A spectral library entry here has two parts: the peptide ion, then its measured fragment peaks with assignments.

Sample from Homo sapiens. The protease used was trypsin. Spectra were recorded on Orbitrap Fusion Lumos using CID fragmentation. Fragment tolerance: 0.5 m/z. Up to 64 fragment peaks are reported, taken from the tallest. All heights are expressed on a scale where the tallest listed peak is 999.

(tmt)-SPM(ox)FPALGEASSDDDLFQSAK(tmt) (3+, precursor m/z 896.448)
317.25; 85 = b1
376.32; 249 = y1
447.28; 222 = y2
534.35; 296 = y3
535.38; 169
580.95; 139
624.22; 96 = b10^2
630.47; 296
644.42; 93 = y4-H2O
662.43; 285 = y4
663.42; 96 = y4 13C
680.96; 375
708.35; 164 = b4
709.35; 83 = b4 13C
713.52; 85
721.39; 378 = y11^2
746.78; 100
756.70; 147
767.83; 118
809.55; 220 = y5
810.56; 100 = y5 13C
847.52; 132
869.75; 108
874.75; 150
875.54; 999
876.47; 120
877.49; 101
878.78; 99
883.54; 69 = b15^2
884.82; 205
903.44; 223
940.31; 362 = b16^2
970.69; 112
976.63; 106
977.45; 232
984.59; 138
989.61; 184 = b7
990.63; 122
994.27; 78
1004.68; 73 = b17-H2O^2
1014.02; 302
1034.97; 66
1047.60; 114
1048.79; 76
1077.88; 166 = b18^2
1112.59; 125
1120.84; 84
1121.52; 533
1122.35; 87
1140.46; 161
1148.05; 356
1154.64; 136
1155.75; 96
1156.92; 112 = b20^2
1160.72; 83
1175.65; 101 = b9
1176.63; 77 = b9 13C
1241.56; 93
1246.66; 96 = b10
1247.64; 111
1259.77; 148
1360.78; 72
1429.74; 99
1785.91; 112
Chance of being right: 0.99

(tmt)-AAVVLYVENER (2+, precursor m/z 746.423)
230.20; 311
273.23; 135 = a1
287.22; 145 = y2-NH3
301.26; 297 = b1
344.25; 113 = a2
372.30; 624 = b2
373.29; 151 = b2 13C
376.33; 359
400.24; 244 = y3-H2O
418.25; 305 = y3
419.19; 118 = y3 13C
443.35; 125 = a3
471.38; 577 = b3
472.36; 262
505.34; 385
531.39; 311
570.43; 542 = b4
571.45; 381
618.43; 179
634.43; 239
646.39; 160 = y5
659.99; 122
683.54; 520 = b5
684.55; 529
714.92; 553
716.69; 181
718.53; 122
720.26; 202
724.03; 144
724.97; 160
725.87; 225
728.84; 243
735.21; 130
738.14; 803
809.46; 273 = y6
810.48; 266
846.63; 337 = b6
847.60; 437
859.57; 244
875.60; 120
922.52; 298 = y7
923.54; 577
945.68; 194 = b7
946.65; 313
962.61; 418
988.55; 428
1021.63; 340 = y8
1022.65; 820
1074.78; 179 = b8
1075.73; 489
1093.66; 342
1117.71; 345
1120.62; 140 = y9
1121.64; 503
1135.65; 115
1191.71; 155 = y10
1192.72; 658
1263.78; 527
1318.76; 430
1334.80; 925
1335.76; 999
1336.74; 395
1337.76; 739
1338.77; 630
Chance of being right: 0.99

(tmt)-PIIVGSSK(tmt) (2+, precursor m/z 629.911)
230.17; 403
315.26; 70
343.26; 181
376.25; 659 = y1
377.19; 236 = y1 13C
412.41; 214 = a2
440.34; 612 = b2
447.30; 143
448.29; 73
457.27; 187
463.34; 141 = y2
505.33; 100
516.32; 107
525.44; 163 = a3
534.45; 90
544.31; 251
550.47; 208 = y3
551.53; 71 = y3 13C
552.36; 84
553.44; 910 = b3
556.00; 63
593.85; 113
597.76; 61
599.68; 81
603.11; 58
603.71; 169
605.96; 88
607.36; 999 = y4
608.45; 100 = y4 13C
612.25; 481
613.20; 54
614.84; 77
618.07; 100
619.09; 71
621.08; 884 = precursor-H2O^2
621.89; 74
652.50; 523 = b4
706.48; 877 = y5
709.52; 134 = b5
715.47; 417
725.23; 67
754.41; 61
756.39; 578
757.29; 62
759.04; 52
796.57; 99 = b6
802.60; 179 = y6-NH3
805.95; 271
819.49; 619 = y6
848.29; 53
865.39; 92
883.56; 296 = b7
899.70; 89
901.59; 131
916.57; 373
932.68; 132 = y7
1029.72; 594
1083.69; 73
1086.69; 57
1100.74; 711
1101.70; 635
1102.73; 227
1103.72; 389
1104.80; 477
Chance of being right: 0.99

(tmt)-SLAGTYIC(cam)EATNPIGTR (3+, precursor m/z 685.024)
333.22; 239 = y3
376.25; 157
402.90; 158
411.87; 120
430.20; 100 = b2
468.41; 447 = b7^2
475.30; 102
502.81; 156
525.32; 150 = y5-H2O
543.37; 988 = y5
548.36; 184 = b8^2
550.57; 102
559.81; 242 = y10^2
567.42; 316
576.40; 175
612.76; 281 = b9^2
613.54; 167
616.47; 102 = y11^2
618.55; 201
625.65; 114
639.42; 174 = y6-H2O or b10-H2O^2
648.54; 923 = b10^2
653.38; 118
654.75; 197
657.44; 536 = y6
658.44; 137 = y6 13C
659.45; 172 = b5
663.99; 159
664.84; 119
667.19; 267
668.20; 166
669.10; 131
673.19; 999
674.22; 249
676.13; 275
690.03; 194 = b11-H2O^2
698.83; 361 = b11^2
699.44; 110
722.68; 115
724.48; 116
740.46; 108 = y7-H2O
746.96; 292 = b12-H2O^2
756.14; 142 = b12^2
758.49; 406 = y7
772.44; 235
780.90; 114
799.00; 287
802.43; 107
804.52; 266 = b6-H2O or b13^2
822.49; 512 = b6
829.50; 259 = y8
839.39; 103
845.92; 151
852.52; 160
855.44; 128
861.05; 225 = b14^2
889.60; 123 = b15^2
935.57; 734 = b7
936.64; 100 = b7 13C
940.16; 262 = b16^2
958.51; 107 = y9
1095.66; 121 = b8
1118.50; 143 = y10
1510.81; 131 = b12
Chance of being right: 0.99